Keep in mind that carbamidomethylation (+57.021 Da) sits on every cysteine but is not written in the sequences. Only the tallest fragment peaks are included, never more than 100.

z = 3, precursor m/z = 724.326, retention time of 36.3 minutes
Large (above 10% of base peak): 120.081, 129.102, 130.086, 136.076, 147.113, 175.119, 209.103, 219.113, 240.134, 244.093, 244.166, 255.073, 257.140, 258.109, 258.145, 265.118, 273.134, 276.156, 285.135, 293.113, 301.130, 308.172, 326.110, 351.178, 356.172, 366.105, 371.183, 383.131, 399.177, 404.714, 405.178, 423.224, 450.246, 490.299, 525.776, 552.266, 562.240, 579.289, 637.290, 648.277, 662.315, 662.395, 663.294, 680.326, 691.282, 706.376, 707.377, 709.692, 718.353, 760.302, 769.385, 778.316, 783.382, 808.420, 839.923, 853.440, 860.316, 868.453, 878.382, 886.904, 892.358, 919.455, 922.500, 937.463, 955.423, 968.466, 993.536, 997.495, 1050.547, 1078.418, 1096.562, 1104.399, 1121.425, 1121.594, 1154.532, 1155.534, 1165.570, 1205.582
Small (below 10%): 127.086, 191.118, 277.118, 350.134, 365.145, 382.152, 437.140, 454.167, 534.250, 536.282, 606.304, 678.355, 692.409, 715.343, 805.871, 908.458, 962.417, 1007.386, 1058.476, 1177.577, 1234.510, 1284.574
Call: [+43.0058]-AFHYESNNDLEKQEFEK, probability 99%
Modified residues: carbamylation on the N-terminus; Explained intensity: 56%; Backbone bonds with an ion: 15 of 16; Precursor neutral mass: 2169.956 Da
Assigned peaks: 147.11 -> y1; 276.16 -> y2; 423.22 -> y3; 552.27 -> y4; 680.33 -> y5; 808.42 -> y6; 404.71 -> y6^2; 937.46 -> y7; 1050.55 -> y8; 525.78 -> y8^2; 1165.57 -> y9; 886.90 -> y14^2; 955.42 -> y15^2; 637.29 -> y15^3; 399.18 -> b3; 562.24 -> b4; 691.28 -> b5; 778.32 -> b6; 892.36 -> b7; 1121.43 -> b9; 1234.51 -> b10; 129.10 -> y1-H2O; 130.09 -> y1-NH3; 258.15 -> y2-H2O; 662.32 -> y5-H2O; 663.29 -> y5-NH3; 919.46 -> y7-H2O; 878.38 -> y14-NH3^2; 760.30 -> b6-H2O; 1104.40 -> b9-NH3; 371.18 -> a3; 534.25 -> a4; 257.14 -> int(FH-CO); 258.11 -> int(QE); 265.12 -> int(YE-CO); 273.13 -> int(HY-CO); 277.12 -> int(EF); 285.14 -> int(FH); 293.11 -> int(YE); 301.13 -> int(HY); 405.18 -> int(QEF); 120.08 -> imm F; 136.08 -> imm Y

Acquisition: Source species: Homo sapiens. Sample details: clinical group: histologically normal; time: adult; material: natural killer cells; extract: basic reversed-phase peptide fractionation; method: basic reversed-phase fractionation, LTQ Orbitrap Elite; fraction: 17. Protein cleavage by trypsin. Fragmentation: HCD.